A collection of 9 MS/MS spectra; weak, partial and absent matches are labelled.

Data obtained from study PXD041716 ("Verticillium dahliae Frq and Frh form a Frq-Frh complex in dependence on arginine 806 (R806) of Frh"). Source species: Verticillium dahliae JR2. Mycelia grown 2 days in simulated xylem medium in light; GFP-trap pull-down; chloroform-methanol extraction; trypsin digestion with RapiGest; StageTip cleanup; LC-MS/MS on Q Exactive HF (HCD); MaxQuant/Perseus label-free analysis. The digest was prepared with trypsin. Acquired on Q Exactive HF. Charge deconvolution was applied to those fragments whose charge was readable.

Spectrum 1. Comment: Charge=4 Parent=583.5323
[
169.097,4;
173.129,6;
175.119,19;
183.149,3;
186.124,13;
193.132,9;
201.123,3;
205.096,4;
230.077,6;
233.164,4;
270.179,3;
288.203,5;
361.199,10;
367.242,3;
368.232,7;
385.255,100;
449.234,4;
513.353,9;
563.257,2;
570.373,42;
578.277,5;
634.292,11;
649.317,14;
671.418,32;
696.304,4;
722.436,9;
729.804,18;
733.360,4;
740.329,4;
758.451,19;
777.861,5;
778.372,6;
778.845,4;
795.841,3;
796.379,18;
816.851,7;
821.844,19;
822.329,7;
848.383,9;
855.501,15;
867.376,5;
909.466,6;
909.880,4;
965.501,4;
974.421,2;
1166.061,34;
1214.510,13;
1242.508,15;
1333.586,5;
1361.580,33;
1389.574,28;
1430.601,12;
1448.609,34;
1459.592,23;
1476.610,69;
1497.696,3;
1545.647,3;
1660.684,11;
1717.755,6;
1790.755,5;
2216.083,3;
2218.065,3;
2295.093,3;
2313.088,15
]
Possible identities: unassigned

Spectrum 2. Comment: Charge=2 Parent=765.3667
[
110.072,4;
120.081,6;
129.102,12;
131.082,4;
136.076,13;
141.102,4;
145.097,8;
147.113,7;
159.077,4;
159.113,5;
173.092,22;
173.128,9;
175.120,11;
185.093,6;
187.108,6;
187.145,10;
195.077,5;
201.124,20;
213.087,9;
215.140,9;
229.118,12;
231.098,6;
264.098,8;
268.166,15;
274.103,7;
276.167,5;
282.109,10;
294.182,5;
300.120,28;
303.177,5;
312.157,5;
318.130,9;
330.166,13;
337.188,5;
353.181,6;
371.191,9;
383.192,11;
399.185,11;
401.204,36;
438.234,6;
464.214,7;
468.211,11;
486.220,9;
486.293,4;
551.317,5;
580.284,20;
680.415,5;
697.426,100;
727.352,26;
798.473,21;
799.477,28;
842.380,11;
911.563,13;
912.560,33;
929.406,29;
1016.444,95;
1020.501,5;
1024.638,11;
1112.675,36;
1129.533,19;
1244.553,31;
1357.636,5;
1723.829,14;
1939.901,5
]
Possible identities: not identified

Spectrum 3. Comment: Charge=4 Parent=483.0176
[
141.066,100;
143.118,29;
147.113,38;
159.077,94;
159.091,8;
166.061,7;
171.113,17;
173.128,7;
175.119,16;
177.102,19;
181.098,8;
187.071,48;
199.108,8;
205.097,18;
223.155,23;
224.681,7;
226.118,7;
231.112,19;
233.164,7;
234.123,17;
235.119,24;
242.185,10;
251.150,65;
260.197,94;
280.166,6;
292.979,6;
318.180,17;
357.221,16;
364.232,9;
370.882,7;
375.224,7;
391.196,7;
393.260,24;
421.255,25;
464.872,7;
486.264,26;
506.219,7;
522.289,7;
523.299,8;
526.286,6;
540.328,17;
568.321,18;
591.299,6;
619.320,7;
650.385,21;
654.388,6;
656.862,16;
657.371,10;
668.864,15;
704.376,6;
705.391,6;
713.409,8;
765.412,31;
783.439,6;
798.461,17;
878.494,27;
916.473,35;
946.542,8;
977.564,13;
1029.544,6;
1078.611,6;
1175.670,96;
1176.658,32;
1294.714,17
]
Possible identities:
1. GEFGILHPTVLDKFDLK	99%
Modifications: none
Calculated monoisotopic mass: 1928.0407 Da
Share of listed intensity explained: 64%
Bond coverage: 14 of 16
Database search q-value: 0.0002
From protein: Phenylalanine--tRNA ligase beta subunit (BJF96_g4545, A0A2J8E414)
Residues: 574-590
Cleavage: one end was not made by the enzyme
Ion assignments: internal-GI-CO (143.118), y1 (147.113), a2 (159.077), internal-GI (171.113), internal-FG-CO (177.102), internal-PT-H2O (181.098), b2 (187.071), internal-PT (199.108), internal-FG (205.097), internal-LH-CO (223.155), internal-HP (235.119), y2-H2O (242.185), internal-LH (251.150), y2 (260.197), internal-FGI (318.180), internal-ILH (364.232), y3 (375.224), internal-DKF (391.196), internal-GILH (421.255), y4 (522.289), b10++ (526.286), y5 (650.385), y11++ (656.862), b13++ (704.376), y12++ (713.409), y6 (765.412), y14++ (798.461), y7 (878.494), y8 (977.564), y9 (1078.611), y10 (1175.670), y11-H2O (1294.714)

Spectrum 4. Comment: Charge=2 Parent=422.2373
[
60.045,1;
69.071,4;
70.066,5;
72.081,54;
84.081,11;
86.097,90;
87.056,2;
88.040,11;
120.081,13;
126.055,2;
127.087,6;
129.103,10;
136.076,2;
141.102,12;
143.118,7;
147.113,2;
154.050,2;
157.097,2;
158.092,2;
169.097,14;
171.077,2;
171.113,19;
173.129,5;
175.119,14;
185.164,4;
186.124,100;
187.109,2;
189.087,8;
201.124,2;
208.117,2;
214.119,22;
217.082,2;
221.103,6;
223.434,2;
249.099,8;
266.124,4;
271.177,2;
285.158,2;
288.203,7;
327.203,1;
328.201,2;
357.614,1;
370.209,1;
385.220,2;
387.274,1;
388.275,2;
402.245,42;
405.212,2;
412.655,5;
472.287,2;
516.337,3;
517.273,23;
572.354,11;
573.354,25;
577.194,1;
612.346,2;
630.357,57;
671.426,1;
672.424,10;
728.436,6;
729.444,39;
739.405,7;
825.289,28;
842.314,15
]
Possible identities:
1. NVLDGGLR	98%
Modifications: none
Calculated monoisotopic mass: 842.4610 Da
Share of listed intensity explained: 61%
Bond coverage: 5 of 7
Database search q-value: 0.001
Ion assignments: V immonium (72.081), L/I immonium (86.097), a1 (87.056), D immonium (88.040), internal-GL-CO (143.118), y1-NH3 (158.092), internal-GL (171.113), y1 (175.119), a2 (186.124), b2 (214.119), y2-NH3 (271.177), y2 (288.203), b3 (327.203), y3-NH3 (328.201), y4-NH3 (385.220), y4 (402.245), y5 (517.273), y6-H2O (612.346), y6 (630.357)

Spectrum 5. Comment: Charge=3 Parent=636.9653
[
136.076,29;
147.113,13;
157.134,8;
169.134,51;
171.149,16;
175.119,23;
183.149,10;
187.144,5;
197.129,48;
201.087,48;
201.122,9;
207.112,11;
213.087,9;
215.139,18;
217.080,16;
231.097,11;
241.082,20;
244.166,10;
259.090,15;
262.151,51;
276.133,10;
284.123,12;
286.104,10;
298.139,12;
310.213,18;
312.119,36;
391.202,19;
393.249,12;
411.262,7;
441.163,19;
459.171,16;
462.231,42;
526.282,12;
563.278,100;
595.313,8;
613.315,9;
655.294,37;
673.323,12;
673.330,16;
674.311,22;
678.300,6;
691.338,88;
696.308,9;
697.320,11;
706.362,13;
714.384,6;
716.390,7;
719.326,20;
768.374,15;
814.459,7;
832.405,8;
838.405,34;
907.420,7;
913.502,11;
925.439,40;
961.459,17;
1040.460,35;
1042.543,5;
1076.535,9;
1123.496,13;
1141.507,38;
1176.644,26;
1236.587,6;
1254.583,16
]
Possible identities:
1. EEAEPVLTDSFQTAESR	99%
Modifications: none
Calculated monoisotopic mass: 1907.8749 Da
Share of listed intensity explained: 72%
Bond coverage: 12 of 16
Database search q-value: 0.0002
Cleavage: one end was not made by the enzyme
Ion assignments: internal-PV-CO (169.134), y1 (175.119), internal-LT-CO (187.144), internal-PV (197.129), internal-EA (201.087), internal-LT (215.139), internal-TD (217.080), a2 (231.097), b2-H2O (241.082), b2 (259.090), y2 (262.151), internal-FQ (276.133), internal-AEP (298.139), internal-PVL (310.213), b3-H2O (312.119), internal-PVLT (411.262), b4-H2O (441.163), b4 (459.171), y4 (462.231), y5 (563.278), internal-PVLTDS (613.315), b6 (655.294), y6-H2O (673.323), y6-NH3 (674.311), y6 (691.338), b7 (768.374), y7 (838.405), y8-H2O (907.420), y8 (925.439), y9 (1040.460), y10-H2O (1123.496), y10 (1141.507), y11-H2O (1236.587), y11 (1254.583)

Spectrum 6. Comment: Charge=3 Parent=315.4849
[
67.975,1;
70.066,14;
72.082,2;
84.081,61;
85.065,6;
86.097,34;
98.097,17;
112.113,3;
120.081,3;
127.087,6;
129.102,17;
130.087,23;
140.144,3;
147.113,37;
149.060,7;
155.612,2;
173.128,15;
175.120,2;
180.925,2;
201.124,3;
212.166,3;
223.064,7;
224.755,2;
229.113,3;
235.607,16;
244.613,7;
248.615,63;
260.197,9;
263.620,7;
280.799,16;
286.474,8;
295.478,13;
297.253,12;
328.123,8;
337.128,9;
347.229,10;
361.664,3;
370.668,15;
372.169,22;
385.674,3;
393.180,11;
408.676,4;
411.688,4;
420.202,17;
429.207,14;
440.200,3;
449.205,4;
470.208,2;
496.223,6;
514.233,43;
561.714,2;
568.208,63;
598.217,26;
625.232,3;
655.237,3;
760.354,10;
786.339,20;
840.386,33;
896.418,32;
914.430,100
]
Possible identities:
1. SPFLDSLK + a calcium ion in place of two protons (+37.947 Da) (site open)	90%
Ion assignments: P immonium (70.066), K-NH3 immonium (84.081), L/I immonium (86.097), F immonium (120.081), y1-H2O (129.102), y1-NH3 (130.087), y1 (147.113), y2 (260.197), y7+++ (286.474), y3 (347.229), y6-NH3++ (372.169), y7-H2O++ (420.202), y7++ (429.207), b5 (598.217), y6 (760.354), y7-NH3 (840.386)

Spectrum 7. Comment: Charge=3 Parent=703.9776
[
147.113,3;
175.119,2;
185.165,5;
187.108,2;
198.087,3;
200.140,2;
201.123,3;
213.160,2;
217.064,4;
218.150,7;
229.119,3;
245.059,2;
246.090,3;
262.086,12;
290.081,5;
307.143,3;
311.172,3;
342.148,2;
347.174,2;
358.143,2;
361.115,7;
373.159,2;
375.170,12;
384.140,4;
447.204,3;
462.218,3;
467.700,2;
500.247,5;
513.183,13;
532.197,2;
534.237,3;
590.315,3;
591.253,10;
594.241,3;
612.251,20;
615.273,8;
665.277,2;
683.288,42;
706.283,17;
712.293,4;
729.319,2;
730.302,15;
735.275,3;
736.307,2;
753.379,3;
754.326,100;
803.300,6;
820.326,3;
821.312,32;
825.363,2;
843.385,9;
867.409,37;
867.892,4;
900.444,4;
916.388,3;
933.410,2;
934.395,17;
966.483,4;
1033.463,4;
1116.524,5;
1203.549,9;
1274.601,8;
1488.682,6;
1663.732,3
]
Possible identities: unidentified

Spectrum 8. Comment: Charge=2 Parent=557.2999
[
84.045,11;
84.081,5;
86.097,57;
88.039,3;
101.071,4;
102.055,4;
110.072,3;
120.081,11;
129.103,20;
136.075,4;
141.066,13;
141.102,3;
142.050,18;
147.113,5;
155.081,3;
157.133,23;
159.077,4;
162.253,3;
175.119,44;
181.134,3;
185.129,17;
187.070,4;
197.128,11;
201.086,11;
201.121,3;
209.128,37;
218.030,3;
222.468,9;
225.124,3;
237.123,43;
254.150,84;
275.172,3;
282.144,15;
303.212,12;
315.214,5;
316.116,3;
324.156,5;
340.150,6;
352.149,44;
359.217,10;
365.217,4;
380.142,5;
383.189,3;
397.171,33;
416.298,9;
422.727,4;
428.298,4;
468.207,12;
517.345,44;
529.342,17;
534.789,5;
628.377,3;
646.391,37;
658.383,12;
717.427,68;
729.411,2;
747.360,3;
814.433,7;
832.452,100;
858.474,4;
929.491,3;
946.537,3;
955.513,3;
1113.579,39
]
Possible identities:
1. PSPDAVLTASR	90%
Modifications: none
Calculated monoisotopic mass: 1112.5826 Da
Share of listed intensity explained: 51%
Bond coverage: 5 of 10
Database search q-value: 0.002
Cleavage: one end was not made by the enzyme
Ion assignments: L/I immonium (86.097), D immonium (88.039), internal-AS-H2O (141.066), internal-AS (159.077), y1 (175.119), internal-DA (187.070), a3 (254.150), b3 (282.144), y7++ (359.217), internal-PDAV (383.189), b4 (397.171), b5 (468.207), y6-H2O (628.377), y6 (646.391), y7 (717.427), y8-H2O (814.433), y8 (832.452), y9 (929.491)

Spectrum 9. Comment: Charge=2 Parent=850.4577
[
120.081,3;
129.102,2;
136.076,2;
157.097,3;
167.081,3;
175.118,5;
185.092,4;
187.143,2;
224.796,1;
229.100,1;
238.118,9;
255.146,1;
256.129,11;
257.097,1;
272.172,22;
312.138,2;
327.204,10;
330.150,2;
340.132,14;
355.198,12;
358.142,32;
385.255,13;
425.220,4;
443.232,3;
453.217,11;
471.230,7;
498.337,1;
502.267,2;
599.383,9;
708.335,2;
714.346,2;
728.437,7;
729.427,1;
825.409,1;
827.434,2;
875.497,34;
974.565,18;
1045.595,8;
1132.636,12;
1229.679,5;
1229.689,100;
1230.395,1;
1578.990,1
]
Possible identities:
1. C[+39.9949]LTLPSAVFETILPR	75%
2. other	25%
Ion assignments: F immonium (120.081), internal-PS-CO (157.097), internal-PS-H2O (167.081), y1 (175.118), internal-PS (185.092), a2 (229.100), internal-PSA-H2O (238.118), y2-NH3 (255.146), internal-PSA (256.129), b2 (257.097), y2 (272.172), a3 (330.150), b3-H2O (340.132), internal-PSAV (355.198), b3 (358.142), y3 (385.255), a4 (443.232), b4-H2O (453.217), b4 (471.230), y4 (498.337), internal-PSAVF (502.267), y5 (599.383), b7-H2O (708.335), y6 (728.437), b8 (825.409), y7 (875.497), y8 (974.565), y9 (1045.595), y10 (1132.636), y11 (1229.689)